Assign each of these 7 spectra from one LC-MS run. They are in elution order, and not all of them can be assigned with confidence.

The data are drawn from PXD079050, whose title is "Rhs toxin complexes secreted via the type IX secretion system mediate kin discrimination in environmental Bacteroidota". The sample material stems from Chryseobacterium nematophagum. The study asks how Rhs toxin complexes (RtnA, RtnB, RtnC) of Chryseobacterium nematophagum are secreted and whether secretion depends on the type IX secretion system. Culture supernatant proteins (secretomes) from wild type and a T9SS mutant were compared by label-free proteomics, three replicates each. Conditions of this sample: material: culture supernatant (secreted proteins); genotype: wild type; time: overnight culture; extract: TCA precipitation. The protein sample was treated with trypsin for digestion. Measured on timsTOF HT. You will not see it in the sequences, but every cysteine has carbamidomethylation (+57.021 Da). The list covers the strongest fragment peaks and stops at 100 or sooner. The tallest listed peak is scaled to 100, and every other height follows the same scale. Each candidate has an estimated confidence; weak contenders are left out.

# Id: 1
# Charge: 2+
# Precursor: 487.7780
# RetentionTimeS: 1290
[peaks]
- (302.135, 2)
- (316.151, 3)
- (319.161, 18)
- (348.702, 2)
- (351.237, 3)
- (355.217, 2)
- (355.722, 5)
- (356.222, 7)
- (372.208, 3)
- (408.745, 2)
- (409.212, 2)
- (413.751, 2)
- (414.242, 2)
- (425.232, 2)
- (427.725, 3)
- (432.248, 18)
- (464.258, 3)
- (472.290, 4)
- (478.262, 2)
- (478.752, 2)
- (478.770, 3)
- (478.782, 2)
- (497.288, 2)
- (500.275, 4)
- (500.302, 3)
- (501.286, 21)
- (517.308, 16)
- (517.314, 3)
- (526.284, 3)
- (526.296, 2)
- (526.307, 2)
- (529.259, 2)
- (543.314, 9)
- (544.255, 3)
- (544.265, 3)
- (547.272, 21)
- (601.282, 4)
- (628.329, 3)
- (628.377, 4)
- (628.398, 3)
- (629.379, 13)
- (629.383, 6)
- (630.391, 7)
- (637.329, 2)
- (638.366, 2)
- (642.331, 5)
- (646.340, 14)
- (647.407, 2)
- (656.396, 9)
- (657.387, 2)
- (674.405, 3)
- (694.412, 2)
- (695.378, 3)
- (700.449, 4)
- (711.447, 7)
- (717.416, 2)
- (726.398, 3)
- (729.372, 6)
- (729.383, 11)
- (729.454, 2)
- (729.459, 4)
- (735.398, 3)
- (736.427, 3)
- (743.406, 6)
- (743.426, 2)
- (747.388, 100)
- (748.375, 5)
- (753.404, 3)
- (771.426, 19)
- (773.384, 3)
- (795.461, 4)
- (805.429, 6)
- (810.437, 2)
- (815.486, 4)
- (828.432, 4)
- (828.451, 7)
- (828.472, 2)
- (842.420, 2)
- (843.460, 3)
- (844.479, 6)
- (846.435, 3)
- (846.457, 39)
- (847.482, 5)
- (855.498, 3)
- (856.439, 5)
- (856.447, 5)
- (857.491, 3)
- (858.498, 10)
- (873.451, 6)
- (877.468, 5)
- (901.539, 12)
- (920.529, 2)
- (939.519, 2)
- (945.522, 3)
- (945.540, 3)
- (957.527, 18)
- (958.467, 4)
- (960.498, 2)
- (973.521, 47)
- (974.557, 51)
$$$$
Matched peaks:
y3 +N[Deamidated]GK	319.161
y4 +I	432.248
y5 +D	547.272
y6 +V	646.340
y7 +T	747.388
y8 +V	846.457
b5	543.314
b6 +I	656.396
b7 +N[Deamidated]	771.426
b8 +G	828.451
y3-NH3	302.135
y5-H2O	529.259
y6-H2O	628.329
y7-H2O	729.372
b5-NH3	526.284
b8-H2O	810.437
a7	743.426
prec-H2O(2+)	478.770
prec	974.557
internal TVD	316.151
Possible identities:
* KVTVDIN[Deamidated]GK (prob. 98%)
Modifications: deamidation on N7; Formula: C42H75N11O15; Precursor mass error: -3.0 ppm

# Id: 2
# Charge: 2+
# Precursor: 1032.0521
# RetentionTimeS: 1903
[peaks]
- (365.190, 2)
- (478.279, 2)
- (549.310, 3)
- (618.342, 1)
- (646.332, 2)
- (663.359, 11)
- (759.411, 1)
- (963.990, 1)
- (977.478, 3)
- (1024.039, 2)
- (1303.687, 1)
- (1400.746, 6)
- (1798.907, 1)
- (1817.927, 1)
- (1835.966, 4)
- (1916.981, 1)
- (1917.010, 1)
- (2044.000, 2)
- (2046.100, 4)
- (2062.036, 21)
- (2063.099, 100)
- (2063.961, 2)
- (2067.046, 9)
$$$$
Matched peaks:
y13	1303.687
y14 +P	1400.746
y18	1835.966
b3 +VQH	365.190
b4 +I	478.279
b5 +A	549.310
b6 +N	663.359
b18	1817.927
b19 +V	1916.981
b6-NH3	646.332
prec	2063.099
Possible identities:
* VQHIANPPADGSSIAYT[Dehydrated]LVK (prob. 10%)
* VQHIANPPADGSS[Dehydrated]IAYTLVK (prob. 10%)
* VQHIANPPADGS[Dehydrated]SIAYTLVK (prob. 10%)
* VQHIANPPAD[Dehydrated]GSSIAYTLVK (prob. 5%)
* anything else (prob. 65%)
Localization is not certain.

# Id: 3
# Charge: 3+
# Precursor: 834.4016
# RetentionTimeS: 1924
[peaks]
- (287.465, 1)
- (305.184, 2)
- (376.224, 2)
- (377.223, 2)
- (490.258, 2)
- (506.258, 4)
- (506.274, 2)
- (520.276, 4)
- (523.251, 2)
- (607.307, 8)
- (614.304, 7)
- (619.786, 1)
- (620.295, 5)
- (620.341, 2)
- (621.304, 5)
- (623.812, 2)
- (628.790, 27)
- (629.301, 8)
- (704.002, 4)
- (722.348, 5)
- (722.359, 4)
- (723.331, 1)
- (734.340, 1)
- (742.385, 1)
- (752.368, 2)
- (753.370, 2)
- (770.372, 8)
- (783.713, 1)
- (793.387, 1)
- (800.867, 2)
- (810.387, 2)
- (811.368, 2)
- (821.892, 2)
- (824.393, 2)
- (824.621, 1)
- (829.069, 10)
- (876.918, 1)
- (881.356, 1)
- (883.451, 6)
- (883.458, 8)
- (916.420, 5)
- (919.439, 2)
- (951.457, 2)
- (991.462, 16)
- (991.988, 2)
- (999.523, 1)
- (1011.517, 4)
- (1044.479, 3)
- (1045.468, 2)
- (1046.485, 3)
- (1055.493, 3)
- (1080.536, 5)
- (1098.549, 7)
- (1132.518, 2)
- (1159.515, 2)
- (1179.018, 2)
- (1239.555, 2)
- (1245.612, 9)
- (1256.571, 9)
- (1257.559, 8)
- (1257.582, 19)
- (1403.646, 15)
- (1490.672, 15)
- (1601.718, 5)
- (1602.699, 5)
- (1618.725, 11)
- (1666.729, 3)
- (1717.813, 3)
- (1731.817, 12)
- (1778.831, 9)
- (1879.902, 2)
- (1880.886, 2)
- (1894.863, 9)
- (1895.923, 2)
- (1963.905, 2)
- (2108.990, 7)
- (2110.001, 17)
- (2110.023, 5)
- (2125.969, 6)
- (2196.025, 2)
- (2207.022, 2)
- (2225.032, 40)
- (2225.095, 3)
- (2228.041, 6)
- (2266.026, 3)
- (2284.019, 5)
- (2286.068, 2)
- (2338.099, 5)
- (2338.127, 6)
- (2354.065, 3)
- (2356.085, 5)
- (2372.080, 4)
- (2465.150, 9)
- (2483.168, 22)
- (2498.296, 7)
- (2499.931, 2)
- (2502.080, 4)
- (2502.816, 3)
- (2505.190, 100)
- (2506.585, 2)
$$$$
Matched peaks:
y3 +SAK	305.184
y4 +A	376.224
y5 +N	490.258
y6 +M	621.304
y7 +T	722.348
y9 +GH	916.420
y10 +Q[Deamidated]	1045.468
y11 +N	1159.515
y12 +P	1256.571
y12(2+)	628.790
y13 +F	1403.646
y14 +S	1490.672
y15 +Q	1618.725
y16 +I	1731.817
y17 +Y	1894.863
y18(2+) +S	991.462
y19 +K	2110.001
y19(2+)	1055.493
y19(3+)	704.002
y20 +D	2225.032
y21 +I	2338.127
b4	520.276
b5 +S	607.307
b6 +Y	770.372
b7 +I	883.458
b8 +Q	1011.517
b8(2+)	506.258
b9 +S	1098.549
b10 +F	1245.612
b13(2+) +PNQ[Deamidated]	793.387
b14(2+) +G	821.892
b16 +HT	1880.886
b18 +MN	2125.969
b20 +AS	2284.019
y12-NH3	1239.555
y12-H2O(2+)	619.786
y15-NH3	1601.718
y15-H2O(2+)	800.867
y18-H2O	1963.905
y19-H2O(2+)	1046.485
y20-H2O	2207.022
b6-H2O	752.368
b9-H2O	1080.536
b10-H2O(2+)	614.304
b20-H2O	2266.026
Possible identities:
* YIDKSYIQSFPNQ[Deamidated]GHTMNASAK (prob. 85%)
* YIDKSYIQSFPN[Deamidated]QGHTMNASAK (prob. 10%)
Localization is not certain.
Modifications: deamidation on Q13; Formula: C110H165N29O36S; Precursor mass error: +5.5 ppm

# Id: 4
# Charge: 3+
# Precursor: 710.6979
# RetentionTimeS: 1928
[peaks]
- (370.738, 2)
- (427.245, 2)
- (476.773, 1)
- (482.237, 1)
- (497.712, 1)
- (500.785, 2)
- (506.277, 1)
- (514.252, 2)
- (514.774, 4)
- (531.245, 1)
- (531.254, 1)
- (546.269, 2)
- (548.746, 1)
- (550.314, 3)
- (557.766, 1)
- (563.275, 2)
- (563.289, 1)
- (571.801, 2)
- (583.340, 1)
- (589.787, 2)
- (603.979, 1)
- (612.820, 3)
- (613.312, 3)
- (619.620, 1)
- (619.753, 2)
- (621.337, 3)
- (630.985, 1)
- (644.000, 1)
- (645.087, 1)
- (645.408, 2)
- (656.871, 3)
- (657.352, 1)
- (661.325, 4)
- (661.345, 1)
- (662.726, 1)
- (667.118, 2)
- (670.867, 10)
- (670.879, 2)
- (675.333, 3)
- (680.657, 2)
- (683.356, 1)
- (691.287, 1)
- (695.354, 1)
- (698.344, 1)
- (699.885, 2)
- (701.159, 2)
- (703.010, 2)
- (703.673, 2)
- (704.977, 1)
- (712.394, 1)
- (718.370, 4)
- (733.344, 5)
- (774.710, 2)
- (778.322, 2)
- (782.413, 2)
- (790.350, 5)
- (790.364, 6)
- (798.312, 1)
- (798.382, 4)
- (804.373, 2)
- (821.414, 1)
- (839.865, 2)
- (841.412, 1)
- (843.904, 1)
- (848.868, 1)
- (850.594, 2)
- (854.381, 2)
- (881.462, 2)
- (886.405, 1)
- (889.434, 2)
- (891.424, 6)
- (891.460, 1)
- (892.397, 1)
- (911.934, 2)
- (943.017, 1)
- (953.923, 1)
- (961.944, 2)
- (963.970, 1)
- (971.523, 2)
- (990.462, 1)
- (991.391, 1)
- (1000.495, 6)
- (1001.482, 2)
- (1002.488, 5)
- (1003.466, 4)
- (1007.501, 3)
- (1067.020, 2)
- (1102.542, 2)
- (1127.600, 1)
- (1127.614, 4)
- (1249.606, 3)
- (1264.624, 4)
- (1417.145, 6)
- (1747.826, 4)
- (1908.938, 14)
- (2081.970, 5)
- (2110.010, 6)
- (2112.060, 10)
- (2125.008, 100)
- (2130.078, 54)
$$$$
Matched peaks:
y7	733.344
y8 +G	790.364
y9 +V	889.434
y10 +N	1003.466
y11 +V	1102.542
y12 +F	1249.606
y19(2+)	1001.482
b7	782.413
b8 +V	881.462
b9(2+) +F	514.774
b10 +V	1127.614
b11(2+) +N	621.337
b12(2+) +V	670.867
b15(2+) +GDE	821.414
b18(2+) +VAN[Deamidated]	963.970
b11-NH3(2+)	612.820
b18-H2O	1908.938
prec	2130.078
Possible identities:
* KPSPDKEVFVNVGDEVAN[Deamidated]GK (prob. 80%)
* anything else (prob. 20%)

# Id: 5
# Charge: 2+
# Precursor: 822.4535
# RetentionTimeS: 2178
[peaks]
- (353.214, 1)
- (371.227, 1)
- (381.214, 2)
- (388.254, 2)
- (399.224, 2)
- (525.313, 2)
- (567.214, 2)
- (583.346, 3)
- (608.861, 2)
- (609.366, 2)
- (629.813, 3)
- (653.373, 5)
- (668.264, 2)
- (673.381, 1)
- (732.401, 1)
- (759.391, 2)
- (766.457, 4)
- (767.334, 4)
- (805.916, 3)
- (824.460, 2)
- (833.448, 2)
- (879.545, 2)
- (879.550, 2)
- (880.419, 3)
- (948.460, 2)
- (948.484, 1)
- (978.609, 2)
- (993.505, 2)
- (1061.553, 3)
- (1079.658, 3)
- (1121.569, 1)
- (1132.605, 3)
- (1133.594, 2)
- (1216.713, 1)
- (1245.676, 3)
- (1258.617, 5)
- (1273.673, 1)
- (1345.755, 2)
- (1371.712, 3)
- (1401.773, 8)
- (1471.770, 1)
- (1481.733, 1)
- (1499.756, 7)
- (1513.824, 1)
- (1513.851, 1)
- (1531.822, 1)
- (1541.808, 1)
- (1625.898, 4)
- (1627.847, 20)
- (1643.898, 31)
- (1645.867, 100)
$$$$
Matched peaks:
y7	732.401
y8 +T	833.448
y9 +D	948.484
y10 +L	1061.553
y11 +A	1132.605
y12 +I	1245.676
y14 +GV	1401.773
b4	399.224
b6 +IA	583.346
b4-H2O	381.214
a4	371.227
prec	1643.898
Possible identities:
* Q[Deamidated]IGVIALDTSGKEVGR (prob. 85%)
* anything else (prob. 15%)
Modifications: deamidation on Q1; Formula: C70H122N20O25; Precursor mass error: +2.1 ppm

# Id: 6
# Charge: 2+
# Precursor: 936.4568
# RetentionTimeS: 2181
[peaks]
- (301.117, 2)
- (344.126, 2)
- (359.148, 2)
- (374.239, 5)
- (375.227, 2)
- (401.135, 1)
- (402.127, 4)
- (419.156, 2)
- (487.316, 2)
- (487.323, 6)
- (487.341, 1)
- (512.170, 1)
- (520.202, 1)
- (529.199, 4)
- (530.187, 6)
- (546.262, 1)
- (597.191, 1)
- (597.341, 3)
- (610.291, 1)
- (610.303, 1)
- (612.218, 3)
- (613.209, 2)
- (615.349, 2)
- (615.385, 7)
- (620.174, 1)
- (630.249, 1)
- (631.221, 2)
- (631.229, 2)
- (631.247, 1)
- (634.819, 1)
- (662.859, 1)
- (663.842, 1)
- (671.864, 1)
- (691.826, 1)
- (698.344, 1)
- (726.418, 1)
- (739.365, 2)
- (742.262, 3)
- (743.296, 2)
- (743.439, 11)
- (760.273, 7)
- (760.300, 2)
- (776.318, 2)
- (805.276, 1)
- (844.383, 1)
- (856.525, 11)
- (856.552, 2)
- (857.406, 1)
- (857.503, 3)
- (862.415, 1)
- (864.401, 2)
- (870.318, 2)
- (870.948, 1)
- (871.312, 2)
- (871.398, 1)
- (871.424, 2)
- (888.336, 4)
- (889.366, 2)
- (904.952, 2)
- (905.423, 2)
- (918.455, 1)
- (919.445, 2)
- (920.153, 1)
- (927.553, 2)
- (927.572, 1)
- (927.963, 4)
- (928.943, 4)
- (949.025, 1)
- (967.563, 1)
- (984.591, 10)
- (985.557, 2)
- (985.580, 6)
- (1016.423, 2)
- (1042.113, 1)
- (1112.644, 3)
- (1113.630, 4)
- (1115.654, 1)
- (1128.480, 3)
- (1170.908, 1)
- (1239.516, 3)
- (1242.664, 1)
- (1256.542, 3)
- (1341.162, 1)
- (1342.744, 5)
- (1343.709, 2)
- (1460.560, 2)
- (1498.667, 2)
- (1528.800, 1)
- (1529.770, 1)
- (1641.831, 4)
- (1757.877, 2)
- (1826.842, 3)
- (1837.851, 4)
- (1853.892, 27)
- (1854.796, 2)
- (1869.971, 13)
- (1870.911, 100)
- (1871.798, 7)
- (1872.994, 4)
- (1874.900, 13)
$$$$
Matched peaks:
y3 +NIK	374.239
y4 +L	487.323
y5 +Q	615.385
y6 +Q	743.439
y7 +L	856.525
y8 +A	927.553
y9 +G	984.591
y10 +Q	1112.644
y12 +TE	1342.744
y12(2+)	671.864
y14 +GQ[Deamidated]	1528.800
y16 +DN	1757.877
b3 +NDN	344.126
b4 +G	401.135
b5 +Q[Deamidated]	530.187
b6 +T	631.229
b7 +E	760.273
b8 +Q	888.336
b14	1498.667
y6-NH3	726.418
y9-NH3	967.563
y12-H2O(2+)	662.859
b5-H2O	512.170
b6-H2O	613.209
b7-H2O	742.262
b8-H2O	870.318
b8-NH3	871.312
b12-H2O	1239.516
prec-NH3(2+)	927.963
internal NGQ[Deamidated]	301.117
Possible identities:
* NDNGQ[Deamidated]TEQGALQQLNIK (prob. 35%)
* NDN[Deamidated]GQTEQGALQQLNIK (prob. 25%)
* NDNGQTEQ[Deamidated]GALQQLNIK (prob. 20%)
* N[Deamidated]DNGQTEQGALQQLNIK (prob. 15%)
Localization is not certain.

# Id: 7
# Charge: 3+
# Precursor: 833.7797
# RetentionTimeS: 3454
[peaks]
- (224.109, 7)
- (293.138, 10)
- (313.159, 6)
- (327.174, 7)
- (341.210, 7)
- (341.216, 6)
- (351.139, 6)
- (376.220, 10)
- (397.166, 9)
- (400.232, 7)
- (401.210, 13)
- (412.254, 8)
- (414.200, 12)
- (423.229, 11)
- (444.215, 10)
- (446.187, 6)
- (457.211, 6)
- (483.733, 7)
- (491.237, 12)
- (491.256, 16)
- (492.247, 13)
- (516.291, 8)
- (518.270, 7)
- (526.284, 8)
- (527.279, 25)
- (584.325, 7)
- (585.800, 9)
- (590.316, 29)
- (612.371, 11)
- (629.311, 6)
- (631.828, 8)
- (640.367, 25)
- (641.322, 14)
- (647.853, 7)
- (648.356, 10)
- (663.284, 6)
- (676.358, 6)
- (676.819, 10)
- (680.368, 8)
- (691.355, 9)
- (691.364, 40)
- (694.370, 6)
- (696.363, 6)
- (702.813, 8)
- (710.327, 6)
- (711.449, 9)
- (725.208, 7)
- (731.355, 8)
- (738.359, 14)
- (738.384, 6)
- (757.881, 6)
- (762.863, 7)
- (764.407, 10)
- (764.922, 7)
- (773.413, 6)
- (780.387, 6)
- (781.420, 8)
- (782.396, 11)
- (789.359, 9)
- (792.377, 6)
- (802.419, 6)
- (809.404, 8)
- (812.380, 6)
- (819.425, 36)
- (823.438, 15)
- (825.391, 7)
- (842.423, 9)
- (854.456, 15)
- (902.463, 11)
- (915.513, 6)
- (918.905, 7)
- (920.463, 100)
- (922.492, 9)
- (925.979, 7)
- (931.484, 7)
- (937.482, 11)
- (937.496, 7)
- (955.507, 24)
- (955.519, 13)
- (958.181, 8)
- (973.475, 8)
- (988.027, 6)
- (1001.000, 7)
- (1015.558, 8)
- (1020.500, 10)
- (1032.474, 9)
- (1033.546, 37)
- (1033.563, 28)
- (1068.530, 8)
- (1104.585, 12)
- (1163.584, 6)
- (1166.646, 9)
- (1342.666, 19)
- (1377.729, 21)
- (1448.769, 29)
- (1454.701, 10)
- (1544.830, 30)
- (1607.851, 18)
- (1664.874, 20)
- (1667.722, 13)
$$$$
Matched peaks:
y4	376.220
y5 +N[Deamidated]	491.237
y6 +V	590.316
y7 +T	691.364
y8 +Q	819.425
y9 +T	920.463
y10 +I	1033.546
y11 +A	1104.585
y15	1544.830
y16(2+) +T	823.438
b3 +LIN	341.216
b4 +A	412.254
b5 +N[Deamidated]	527.279
b6 +I	640.367
b8 +VD	854.456
b9 +T	955.507
y8-H2O(2+)	401.210
y9-H2O	902.463
y10-H2O	1015.558
y15-NH3(2+)	764.407
b9-H2O	937.496
b13-H2O	1377.729
b14-H2O	1448.769
a6	612.371
internal INAN[Deamidated]	414.200
Possible identities:
* LINAN[Deamidated]IVDTPLETAITQTVN[Deamidated]GTAK (prob. 98%)
Modifications: deamidation on N5 and deamidation on N20; Formula: C108H183N27O40; Precursor mass error: +2.3 ppm